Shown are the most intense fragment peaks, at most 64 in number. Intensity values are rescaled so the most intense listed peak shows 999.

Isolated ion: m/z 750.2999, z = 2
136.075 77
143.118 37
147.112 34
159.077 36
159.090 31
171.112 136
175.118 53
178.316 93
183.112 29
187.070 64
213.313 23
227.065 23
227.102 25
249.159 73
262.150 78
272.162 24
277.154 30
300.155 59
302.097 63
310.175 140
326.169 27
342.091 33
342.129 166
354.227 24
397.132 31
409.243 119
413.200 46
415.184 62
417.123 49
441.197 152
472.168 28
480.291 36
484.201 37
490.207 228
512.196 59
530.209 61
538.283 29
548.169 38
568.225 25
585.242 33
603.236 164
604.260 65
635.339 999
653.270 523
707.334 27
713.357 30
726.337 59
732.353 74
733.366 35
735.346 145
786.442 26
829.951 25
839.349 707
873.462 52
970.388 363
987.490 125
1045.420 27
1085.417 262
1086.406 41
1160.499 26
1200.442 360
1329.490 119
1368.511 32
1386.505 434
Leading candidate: LGEDDMWYC[Nethylmaleimide]SR
Probability correct: 99%
Chemical formula: C64H90N16O22S2
Mass error: -0.3 ppm
Explained intensity: 54%
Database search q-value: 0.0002
Stretches of unproven order: none
Fragment annotation:
y1+ 175.118
y2+ 262.150
y3+ 490.207
y4+ 653.270
y5+ 839.349
y6+ 970.388
y7+ 1085.417
y8+ 1200.442
y9+ 1329.490
y10+ 1386.505
b2+ 171.112
b3+ 300.155
b4+ 415.184
b5+ 530.209
b5-H2O+ 512.196
a2+ 143.118
a3+ 272.162
internal-GE-CO 159.077
internal-GE 187.070
internal-GED 302.097
internal-GEDD 417.123
imm Y 136.075
imm W 159.090

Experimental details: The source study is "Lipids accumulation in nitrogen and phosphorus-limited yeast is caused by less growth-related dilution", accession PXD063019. The study's record names Yarrowia lipolytica and Rhodotorula toruloides. Conditions of this sample: strain: IFO0880; material: cells; method: label-free data-dependent acquisition, Orbitrap Fusion Lumos. Digestion of the proteins employed trypsin. Precursor fragmentation: HCD.